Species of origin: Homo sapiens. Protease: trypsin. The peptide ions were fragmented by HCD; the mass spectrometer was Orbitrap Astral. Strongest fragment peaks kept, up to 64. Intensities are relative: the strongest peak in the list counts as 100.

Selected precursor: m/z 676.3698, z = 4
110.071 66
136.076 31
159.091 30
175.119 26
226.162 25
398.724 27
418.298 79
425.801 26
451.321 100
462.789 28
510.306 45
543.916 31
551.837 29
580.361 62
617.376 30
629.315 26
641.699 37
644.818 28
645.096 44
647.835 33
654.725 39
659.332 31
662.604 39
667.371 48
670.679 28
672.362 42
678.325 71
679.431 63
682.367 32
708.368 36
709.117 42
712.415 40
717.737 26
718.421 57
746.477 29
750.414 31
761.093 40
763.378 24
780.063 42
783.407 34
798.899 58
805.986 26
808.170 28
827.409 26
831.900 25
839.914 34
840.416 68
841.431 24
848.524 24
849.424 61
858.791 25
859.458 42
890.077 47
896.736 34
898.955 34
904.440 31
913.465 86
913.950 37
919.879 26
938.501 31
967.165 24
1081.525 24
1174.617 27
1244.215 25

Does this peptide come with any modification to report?
Yes, it has a TMTpro tag on the N-terminus, carbamidomethylation on C6 and a TMTpro tag on K19.

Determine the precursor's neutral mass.
Result 2701.450 Da; calc: (m/z − 1.00728) × 4.

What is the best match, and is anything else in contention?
{"(tmtpro)-LWNPGC(cam)DHAGIATQVVVEK(tmtpro)": 0.99}

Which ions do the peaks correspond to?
{"110.07": "immonium H", "159.09": "immonium W", "226.16": "y1 2+", "418.30": "b1", "451.32": "y1", "580.36": "y2", "678.33": "b9 2+", "679.43": "y3", "718.42": "b3", "763.38": "b11 2+", "798.90": "b12 2+", "840.42": "b13-H2O 2+", "849.42": "b13 2+", "904.44": "b14-H2O 2+"}

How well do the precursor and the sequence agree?
From the calculated m/z, 676.3700, an error of -0.2 ppm follows.

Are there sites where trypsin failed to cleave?
Zero missed sites.